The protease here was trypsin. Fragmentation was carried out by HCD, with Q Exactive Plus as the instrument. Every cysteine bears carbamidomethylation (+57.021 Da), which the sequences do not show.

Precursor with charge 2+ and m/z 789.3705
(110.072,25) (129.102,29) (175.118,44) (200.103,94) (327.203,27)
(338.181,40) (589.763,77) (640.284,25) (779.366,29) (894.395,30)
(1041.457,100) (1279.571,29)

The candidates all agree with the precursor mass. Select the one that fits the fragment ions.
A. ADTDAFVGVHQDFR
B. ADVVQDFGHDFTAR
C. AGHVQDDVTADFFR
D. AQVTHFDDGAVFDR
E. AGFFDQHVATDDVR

(D)
The b and y ion matches total 1 for A, 1 for B, 1 for C, 8 for D and 1 for E.

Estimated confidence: almost certain, 99%
Explained peaks: 110.07 [imm. H]; 175.12 [y1]; 200.10 [b2]; 338.18 [internal-VTH]; 589.76 [y10^2]; 640.28 [y11^2]; 779.37 [y7]; 894.40 [y8]; 1041.46 [y9]; 1279.57 [y11]